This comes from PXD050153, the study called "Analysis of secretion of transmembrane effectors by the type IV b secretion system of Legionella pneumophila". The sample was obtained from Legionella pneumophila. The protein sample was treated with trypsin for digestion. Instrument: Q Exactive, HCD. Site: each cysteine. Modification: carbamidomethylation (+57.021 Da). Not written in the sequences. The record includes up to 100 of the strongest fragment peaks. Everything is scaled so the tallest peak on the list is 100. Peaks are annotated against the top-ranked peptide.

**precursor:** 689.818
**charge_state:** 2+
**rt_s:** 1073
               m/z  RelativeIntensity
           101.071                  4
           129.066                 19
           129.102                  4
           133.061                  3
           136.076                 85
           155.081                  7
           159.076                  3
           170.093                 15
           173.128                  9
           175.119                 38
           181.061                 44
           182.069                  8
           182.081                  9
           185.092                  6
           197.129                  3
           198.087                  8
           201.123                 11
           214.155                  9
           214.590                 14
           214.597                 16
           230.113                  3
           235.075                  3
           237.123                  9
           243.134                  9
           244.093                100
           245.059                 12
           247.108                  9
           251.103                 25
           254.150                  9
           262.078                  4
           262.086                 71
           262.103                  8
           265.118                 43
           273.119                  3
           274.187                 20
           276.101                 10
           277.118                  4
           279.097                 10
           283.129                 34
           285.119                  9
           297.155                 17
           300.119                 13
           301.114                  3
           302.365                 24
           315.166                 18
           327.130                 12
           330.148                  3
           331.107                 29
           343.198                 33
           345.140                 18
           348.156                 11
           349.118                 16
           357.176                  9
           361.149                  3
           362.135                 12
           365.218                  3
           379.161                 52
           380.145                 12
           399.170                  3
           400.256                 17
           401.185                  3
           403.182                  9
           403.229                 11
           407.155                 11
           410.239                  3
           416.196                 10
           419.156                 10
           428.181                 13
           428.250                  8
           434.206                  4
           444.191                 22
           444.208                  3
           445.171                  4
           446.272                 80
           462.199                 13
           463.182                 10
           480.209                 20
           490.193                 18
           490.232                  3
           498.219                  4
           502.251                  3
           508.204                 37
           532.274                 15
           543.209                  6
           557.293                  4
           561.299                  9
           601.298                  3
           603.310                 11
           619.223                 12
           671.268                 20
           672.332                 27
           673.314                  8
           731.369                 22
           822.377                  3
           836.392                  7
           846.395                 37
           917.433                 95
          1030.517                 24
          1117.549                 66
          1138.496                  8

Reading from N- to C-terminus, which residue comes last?
Arginine [R].

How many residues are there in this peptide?
Its length is 12 residues.

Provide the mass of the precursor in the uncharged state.
1377.621 Da, the result of (m/z minus 1.00728) times 2.

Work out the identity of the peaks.
175.119: y1 | 274.187: y2 | 403.229: y3 | 532.274: y4 | 603.310: y5 | 731.369: y6 | 846.395: y7 | 917.433: y8 | 1030.517: y9 | 1117.549: y10 | 262.086: b2 | 349.118: b3 | 462.199: b4 | 198.087: b2-CH4SO | 245.059: b2-NH3 | 285.119: b3-CH4SO | 331.107: b3-H2O | 444.191: b4-H2O | 445.171: b4-NH3 | 434.206: a4 | 330.148: int(M(+15.99)SI-H2O) | 348.156: int(M(+15.99)SI) | 101.071: Q immonium

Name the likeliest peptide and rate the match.
1. NM(+15.99)SIADQAEEVR, 99%

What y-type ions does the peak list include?
y1, y2, y3, y4, y5, y6, y7, y8, y9 and y10.